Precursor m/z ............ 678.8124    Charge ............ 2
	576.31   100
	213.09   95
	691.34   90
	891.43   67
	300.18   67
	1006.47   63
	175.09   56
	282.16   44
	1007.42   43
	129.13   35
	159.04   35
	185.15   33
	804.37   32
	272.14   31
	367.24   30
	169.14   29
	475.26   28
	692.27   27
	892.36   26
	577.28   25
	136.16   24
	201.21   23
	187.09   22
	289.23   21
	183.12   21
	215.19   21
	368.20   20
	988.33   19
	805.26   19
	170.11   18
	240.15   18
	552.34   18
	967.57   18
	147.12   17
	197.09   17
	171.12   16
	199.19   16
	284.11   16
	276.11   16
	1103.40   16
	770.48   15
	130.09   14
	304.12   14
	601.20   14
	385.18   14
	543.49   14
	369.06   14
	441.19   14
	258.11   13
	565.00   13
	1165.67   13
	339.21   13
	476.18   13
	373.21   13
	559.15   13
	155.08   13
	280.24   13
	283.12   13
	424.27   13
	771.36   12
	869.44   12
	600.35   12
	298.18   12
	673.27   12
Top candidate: (-nh3)-QAAPDSLDTWNR
Match probability: 0.99
Other contenders: nothing close
Elemental formula: C58H85N17O21 | Theoretical neutral mass: 1355.6106 Da | Cleavages seen: 10 of 11 | Measured neutral mass: 1355.610 Da | Stretches of unproven order: Q1-A2
Annotation:
175.09 y1 +R
289.23 y2 +N
475.26 y3 +W
576.31 y4 +T
691.34 y5 +D
804.37 y6 +L
891.43 y7 +S
1006.47 y8 +D
1103.40 y9 +P
552.34 y9^2
183.12 b2 +(-nh3)-QA
272.14 y2-NH3
155.08 a2
159.04 immonium W
577.28 y4 M+1
692.27 y5 M+1
805.26 y6 M+1
892.36 y7 M+1
1007.42 y8 M+1

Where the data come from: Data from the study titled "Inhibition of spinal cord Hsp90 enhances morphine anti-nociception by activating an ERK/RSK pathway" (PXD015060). The sample analysed here came from Mus musculus. Sample details: material: spinal cord lysate; extract: SDS-PAGE gel slice, in-gel trypsin digest. Spectra from Orbitrap Fusion Lumos. Fragment masses are of low resolution, good to about 0.5 m/z.